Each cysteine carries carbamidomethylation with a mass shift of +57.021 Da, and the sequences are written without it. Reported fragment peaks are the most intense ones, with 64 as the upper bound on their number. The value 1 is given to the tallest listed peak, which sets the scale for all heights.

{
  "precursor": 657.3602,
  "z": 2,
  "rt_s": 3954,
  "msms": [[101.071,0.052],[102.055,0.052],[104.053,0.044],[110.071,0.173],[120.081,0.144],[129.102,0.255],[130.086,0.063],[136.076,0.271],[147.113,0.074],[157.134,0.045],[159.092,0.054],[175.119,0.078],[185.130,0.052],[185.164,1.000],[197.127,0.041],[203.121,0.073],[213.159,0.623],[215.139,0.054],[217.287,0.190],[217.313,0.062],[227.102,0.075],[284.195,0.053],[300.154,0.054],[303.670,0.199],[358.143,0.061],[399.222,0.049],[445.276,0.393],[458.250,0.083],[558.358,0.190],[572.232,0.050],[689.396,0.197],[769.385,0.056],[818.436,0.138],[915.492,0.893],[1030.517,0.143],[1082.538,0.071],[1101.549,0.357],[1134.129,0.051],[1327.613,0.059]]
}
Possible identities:
  VLADPEMIGQIK	99%
Bonds covered: 8 of 11
Taxon: Streptococcus mutans
Measured neutral mass: 1312.706 Da
Termini: one end was not made by the enzyme
Order taken from the database: V1-L2, G9-I11
Fragment matches:
a2+	185.164
y8+	915.492
b2+	213.159
y4+	445.276
y10+	1101.549
y1-H2O+	129.102
y6+	689.396
y5+	558.358
y9+	1030.517
y7+	818.436
y8++	458.250
int. PE	227.102
y1+	147.113
y1-NH3+	130.086
int. PEM	358.143
int. LAD	300.154
b3+	284.195
Imm-E	102.055
Imm-Q	101.071
int. LA	185.130
b4+	399.222
int. LA-CO	157.134
Imm-M	104.053

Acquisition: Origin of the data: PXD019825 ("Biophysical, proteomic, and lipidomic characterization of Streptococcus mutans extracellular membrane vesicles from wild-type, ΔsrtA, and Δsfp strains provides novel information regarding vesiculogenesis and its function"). In terms of species, the sample is from Streptococcus mutans serotype C. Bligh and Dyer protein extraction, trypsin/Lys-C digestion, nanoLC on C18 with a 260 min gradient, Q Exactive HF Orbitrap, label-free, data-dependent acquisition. Sample details: material: cytoplasmic membrane; medium: Terleckyj defined medium; genotype: wild type. The sample was digested using trypsin. Acquired on Q Exactive HF.